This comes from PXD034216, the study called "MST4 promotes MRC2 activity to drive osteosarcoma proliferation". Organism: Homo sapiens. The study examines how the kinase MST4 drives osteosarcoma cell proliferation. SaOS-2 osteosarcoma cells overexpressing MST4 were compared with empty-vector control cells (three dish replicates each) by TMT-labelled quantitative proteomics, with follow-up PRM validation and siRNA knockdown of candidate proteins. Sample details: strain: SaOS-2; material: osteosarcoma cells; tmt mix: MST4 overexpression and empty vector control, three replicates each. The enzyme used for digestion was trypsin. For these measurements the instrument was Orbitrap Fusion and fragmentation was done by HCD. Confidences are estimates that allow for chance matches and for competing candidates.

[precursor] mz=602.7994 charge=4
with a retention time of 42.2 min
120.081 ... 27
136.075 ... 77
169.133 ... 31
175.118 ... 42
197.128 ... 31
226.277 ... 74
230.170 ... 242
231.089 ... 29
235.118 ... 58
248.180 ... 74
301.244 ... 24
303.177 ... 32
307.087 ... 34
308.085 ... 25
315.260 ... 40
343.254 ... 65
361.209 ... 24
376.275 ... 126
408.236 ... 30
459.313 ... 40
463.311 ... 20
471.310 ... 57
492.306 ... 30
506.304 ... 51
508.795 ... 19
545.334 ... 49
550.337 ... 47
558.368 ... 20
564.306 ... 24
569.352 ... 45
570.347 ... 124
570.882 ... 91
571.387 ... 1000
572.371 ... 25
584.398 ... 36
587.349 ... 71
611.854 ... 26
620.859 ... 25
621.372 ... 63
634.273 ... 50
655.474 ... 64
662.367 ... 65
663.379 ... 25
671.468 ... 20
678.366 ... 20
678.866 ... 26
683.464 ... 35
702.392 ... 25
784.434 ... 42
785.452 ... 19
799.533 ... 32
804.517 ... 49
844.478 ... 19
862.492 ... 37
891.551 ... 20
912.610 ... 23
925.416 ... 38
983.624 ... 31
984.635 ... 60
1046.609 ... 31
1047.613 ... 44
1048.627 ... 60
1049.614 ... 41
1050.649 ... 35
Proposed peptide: [TMT6plex]-IFGDLSHQLDQPGHSDEQR
Probability: 90%
Also possible: none
Modified residues: a TMT 6/10/11-plex tag on the N-terminus | Share of listed intensity explained: 20% | Backbone bonds with an ion: 10 of 18 | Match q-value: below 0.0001 | From protein: Bridging integrator 3 (BIN3, Q9NQY0) | Residues: 215-233
Assigned peaks: F immonium (120.081); y1 (175.118); intact tag (230.170); y2 (303.177); a1 (315.260); b1 (343.254); b8^2+ (564.306); b9-18^2+ (611.854); b9^2+ (620.859); y5 (634.273); b4 (662.367); b10^2+ (678.366); b10^2+ 13C (678.866); b6-18 (844.478); b6 (862.492); y8 (925.416)